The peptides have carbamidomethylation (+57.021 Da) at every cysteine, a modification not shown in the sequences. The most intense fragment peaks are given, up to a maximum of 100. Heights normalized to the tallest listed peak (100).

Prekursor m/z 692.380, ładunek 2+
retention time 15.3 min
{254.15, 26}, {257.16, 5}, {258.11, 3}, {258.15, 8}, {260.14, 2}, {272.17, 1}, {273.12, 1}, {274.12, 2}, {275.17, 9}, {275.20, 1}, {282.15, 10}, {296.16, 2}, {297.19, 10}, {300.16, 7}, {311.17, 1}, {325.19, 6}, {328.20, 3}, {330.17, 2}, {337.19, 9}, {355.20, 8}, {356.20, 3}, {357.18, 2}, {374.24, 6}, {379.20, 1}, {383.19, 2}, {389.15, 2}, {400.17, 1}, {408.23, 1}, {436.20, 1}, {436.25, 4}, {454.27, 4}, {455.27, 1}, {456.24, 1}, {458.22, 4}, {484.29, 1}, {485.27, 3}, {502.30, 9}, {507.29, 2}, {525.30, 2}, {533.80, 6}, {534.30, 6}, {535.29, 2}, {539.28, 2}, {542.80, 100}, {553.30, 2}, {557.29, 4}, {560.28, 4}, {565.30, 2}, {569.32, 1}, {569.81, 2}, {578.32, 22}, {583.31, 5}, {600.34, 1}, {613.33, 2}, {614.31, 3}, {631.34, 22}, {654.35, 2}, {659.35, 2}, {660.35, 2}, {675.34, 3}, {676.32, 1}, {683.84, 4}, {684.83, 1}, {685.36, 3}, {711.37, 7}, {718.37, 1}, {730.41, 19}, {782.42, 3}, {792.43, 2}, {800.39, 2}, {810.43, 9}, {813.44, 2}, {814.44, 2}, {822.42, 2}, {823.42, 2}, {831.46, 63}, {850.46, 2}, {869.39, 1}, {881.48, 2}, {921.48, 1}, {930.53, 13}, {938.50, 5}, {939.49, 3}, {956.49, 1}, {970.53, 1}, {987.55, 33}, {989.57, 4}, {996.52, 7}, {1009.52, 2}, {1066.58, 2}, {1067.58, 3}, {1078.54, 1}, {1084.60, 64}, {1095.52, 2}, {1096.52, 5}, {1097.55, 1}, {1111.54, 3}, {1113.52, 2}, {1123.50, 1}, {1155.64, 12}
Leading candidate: EVAPGVTVEQVQK (very strong, 99%)
Mods: none
Molecular formula: C60H102N16O21
Calculated monoisotopic mass: 1382.7405 Da
Explained intensity: 76%
Cleavages seen: 10 of 12
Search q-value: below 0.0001
Protein: CoA transferase subunit B (BHS09_18690, A0A4Y6DHG2)
Measured neutral mass: 1382.745 Da
Marked peaks: internal PGV = 254.15 | y2-H2O+ = 257.16 | internal EQ = 258.11 | y2-NH3+ = 258.15 | y2+ = 275.17 | b3-H2O+ = 282.15 | b3+ = 300.16 | internal VAPG = 325.19 | internal TVE = 330.17 | internal PGVT = 355.20 | internal VEQ = 357.18 | y3+ = 374.24 | b4-H2O+ = 379.20 | internal TVEQ = 458.22 | y4-H2O+ = 484.29 | y4-NH3+ = 485.27 | y4+ = 502.30 | a6+ = 525.30 | y10-H2O++ = 533.80 | y10-NH3++ = 534.30 | b6-H2O+ = 535.29 | y10++ = 542.80 | b6+ = 553.30 | y11-H2O++ = 569.32 | y11-NH3++ = 569.81 | y11++ = 578.32 | internal PGVTVE = 583.31 | y5-H2O+ = 613.33 | y5-NH3+ = 614.31 | y5+ = 631.34 | b7+ = 654.35 | y6+ = 730.41 | y7-H2O+ = 813.44 | y7-NH3+ = 814.44 | y7+ = 831.46 | y8+ = 930.53 | y9+ = 987.55 | y10-NH3+ = 1067.58 | y10+ = 1084.60 | y11+ = 1155.64

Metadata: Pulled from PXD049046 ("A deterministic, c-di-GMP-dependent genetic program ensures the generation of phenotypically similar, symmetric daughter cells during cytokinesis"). The sample was prepared from Myxococcus xanthus. Conditions of this sample: material: cells; treatment: biotin 100 µM and cephalexin 35 µg/ml; time: 4 h; medium: 1% CTT liquid medium; extract: streptavidin enrichment of biotinylated proteins, on-bead tryptic digest. Protease for the digest: trypsin. Spectra were recorded on Orbitrap Exploris 480 using HCD fragmentation.